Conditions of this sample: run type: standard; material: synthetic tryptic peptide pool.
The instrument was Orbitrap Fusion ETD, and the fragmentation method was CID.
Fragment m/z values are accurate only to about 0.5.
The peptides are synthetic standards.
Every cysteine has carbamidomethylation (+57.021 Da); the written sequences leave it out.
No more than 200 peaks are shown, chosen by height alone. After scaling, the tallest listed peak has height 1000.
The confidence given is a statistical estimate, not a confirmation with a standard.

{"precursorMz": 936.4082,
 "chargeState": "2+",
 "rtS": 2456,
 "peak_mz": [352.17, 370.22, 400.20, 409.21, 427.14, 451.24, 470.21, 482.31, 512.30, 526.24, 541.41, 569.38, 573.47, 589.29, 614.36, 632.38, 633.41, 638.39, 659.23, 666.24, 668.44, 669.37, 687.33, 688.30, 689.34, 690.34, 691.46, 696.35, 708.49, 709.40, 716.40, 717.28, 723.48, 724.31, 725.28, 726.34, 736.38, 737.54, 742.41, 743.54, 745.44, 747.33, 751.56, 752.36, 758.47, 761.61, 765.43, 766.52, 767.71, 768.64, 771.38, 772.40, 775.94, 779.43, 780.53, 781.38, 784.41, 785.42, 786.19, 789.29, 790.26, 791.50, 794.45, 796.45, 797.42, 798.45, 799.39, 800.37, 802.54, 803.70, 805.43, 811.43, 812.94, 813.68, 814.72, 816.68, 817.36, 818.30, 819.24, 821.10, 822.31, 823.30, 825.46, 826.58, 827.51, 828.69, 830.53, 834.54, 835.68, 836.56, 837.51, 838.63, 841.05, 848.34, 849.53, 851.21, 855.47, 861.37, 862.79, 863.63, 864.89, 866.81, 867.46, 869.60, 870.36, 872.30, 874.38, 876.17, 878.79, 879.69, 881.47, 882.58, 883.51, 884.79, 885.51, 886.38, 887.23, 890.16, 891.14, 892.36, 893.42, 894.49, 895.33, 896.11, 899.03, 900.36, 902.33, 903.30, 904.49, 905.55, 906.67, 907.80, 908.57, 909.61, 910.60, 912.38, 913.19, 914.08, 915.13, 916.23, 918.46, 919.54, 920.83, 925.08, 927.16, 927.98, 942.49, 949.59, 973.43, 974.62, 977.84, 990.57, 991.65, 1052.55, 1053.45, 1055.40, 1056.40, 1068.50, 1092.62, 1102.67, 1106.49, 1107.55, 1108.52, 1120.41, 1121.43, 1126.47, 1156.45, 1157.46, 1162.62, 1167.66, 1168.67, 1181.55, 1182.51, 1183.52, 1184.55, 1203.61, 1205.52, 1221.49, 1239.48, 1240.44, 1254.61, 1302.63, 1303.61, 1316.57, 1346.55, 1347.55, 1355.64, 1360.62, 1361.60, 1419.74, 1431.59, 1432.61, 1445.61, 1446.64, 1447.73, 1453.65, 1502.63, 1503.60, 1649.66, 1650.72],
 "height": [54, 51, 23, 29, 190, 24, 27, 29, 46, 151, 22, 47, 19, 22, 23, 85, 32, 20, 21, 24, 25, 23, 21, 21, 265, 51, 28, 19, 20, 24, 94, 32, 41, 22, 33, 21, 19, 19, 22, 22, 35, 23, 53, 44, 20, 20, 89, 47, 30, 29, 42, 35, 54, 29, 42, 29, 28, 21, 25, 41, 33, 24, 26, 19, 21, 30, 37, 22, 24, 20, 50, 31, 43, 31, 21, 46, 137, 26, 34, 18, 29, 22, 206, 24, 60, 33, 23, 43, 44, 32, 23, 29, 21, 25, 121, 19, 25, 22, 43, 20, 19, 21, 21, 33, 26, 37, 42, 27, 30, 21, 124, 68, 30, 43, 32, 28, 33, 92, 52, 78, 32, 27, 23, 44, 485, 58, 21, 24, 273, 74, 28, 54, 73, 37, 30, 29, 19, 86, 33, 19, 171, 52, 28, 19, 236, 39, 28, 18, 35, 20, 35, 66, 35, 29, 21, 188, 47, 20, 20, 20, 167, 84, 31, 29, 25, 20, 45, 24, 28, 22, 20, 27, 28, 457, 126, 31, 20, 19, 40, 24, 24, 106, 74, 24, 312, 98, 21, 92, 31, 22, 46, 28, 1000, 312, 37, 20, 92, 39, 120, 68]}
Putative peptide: AFAEHCPELQYVGFM(ox)G
Probability: 99%
Other candidates: nothing close
Modifications: oxidation on M15
Chemical formula: C84H118N20O25S2
Monoisotopic mass: 1870.8018 Da
Bonds covered: 10 of 15
Termini: one end was not made by the enzyme
Residues whose order the peaks leave open: A1-E4, P7-L9
Explained peaks: y4 = 427.14; y5 = 526.24; a6 = 688.30; y6 = 689.34; y6 13C = 690.34; b6 = 716.40; b6 13C = 717.28; y7 = 817.36; y7 13C = 818.30; b14^2+ = 825.46; b15^2+ = 899.03; precursor-H2O^2+ = 927.16; b9 = 1055.40; b9 13C = 1056.40; b10 = 1183.52; b10 13C = 1184.55; y11 = 1316.57; b11 = 1346.55; b11 13C = 1347.55; b12 = 1445.61; b12 13C = 1446.64; y12 = 1453.65; b13 = 1502.63; b13 13C = 1503.60; b14 = 1649.66; b14 13C = 1650.72